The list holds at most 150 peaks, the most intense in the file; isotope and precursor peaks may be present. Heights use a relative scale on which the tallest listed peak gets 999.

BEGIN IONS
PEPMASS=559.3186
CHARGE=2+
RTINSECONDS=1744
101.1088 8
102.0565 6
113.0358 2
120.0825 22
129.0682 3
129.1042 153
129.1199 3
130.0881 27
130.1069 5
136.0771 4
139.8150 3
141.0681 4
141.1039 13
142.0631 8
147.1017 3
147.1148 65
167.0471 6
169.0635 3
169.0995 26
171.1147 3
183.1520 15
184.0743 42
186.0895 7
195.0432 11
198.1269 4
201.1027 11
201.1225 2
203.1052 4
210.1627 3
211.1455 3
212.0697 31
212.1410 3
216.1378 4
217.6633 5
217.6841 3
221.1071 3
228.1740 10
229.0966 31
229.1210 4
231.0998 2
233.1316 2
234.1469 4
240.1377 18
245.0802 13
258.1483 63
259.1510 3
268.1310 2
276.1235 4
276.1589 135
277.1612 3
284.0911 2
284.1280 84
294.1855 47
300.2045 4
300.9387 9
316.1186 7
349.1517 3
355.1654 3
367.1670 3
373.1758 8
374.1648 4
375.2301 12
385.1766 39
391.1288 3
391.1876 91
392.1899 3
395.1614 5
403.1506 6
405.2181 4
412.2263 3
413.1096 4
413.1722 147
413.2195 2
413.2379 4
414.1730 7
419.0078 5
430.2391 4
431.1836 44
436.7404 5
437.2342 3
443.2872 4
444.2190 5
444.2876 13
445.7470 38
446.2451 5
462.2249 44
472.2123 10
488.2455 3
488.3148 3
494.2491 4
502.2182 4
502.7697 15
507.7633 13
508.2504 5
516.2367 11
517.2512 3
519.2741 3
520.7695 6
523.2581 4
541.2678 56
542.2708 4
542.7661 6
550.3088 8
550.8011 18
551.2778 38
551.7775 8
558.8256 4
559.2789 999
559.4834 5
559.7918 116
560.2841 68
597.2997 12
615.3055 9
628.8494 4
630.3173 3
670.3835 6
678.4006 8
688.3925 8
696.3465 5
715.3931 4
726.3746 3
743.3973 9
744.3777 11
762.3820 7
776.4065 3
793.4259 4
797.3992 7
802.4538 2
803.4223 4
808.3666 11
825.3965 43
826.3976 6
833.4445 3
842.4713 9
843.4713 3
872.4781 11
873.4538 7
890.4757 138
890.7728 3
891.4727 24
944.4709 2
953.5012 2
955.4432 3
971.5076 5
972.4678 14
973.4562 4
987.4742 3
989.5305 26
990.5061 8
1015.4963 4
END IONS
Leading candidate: KVSDEALVEK
Confidence: almost certain
Mods: none
Formula: C48H84N12O18
Precursor mass error: +17.9 ppm
From protein: Carbamoyl phosphate synthase large chain (carB, A0A7Z8G4P0)
Residues: 414-423
Neutral mass: 1116.623 Da
Order not shown by the fragments: E5-A6
What each peak is: 101.11 [a1]; 102.06 [immonium E]; 129.10 [y1-H2O]; 130.09 [y1-NH3]; 130.11 [y1-H2O+i]; 147.11 [y1]; 210.16 [b2-H2O]; 211.15 [b2-NH3]; 228.17 [b2]; 258.15 [y2-H2O]; 259.15 [y2-H2O+i]; 276.16 [y2]; 277.16 [y2+i]; 316.12 [int DEA]; 375.23 [y3]; 403.15 [int SDEA]; 412.23 [b4-H2O]; 413.22 [b8-NH3^2]; 430.24 [b4]; 431.18 [int VSDE]; 488.31 [y4]; 541.27 [b5-H2O]; 542.27 [b5-H2O+i]; 550.31 [precursor-H2O^2]; 550.80 [precursor-NH3^2]; 630.32 [b6]; 670.38 [y6-H2O]; 688.39 [y6]; 726.37 [b7-NH3]; 743.40 [b7]; 803.42 [y7]; 842.47 [b8]; 843.47 [b8+i]; 953.50 [b9-H2O]; 971.51 [b9]; 989.53 [y9]
Looks chimeric with: NNPDRVEFK [z=2] - 229.10 [b2]; 294.19 [y2]; 678.40 [y5]; 696.35 [b6]; 793.43 [y6]; 825.40 [b7]; 972.47 [b8]

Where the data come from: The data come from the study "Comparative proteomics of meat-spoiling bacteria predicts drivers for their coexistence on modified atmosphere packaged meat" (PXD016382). Sample details: material: bacterial cells; medium: meat simulation medium; time: exponential growth phase. The proteins underwent trypsin digestion. The spectra come from Q Exactive HF-X, and fragmentation was by HCD.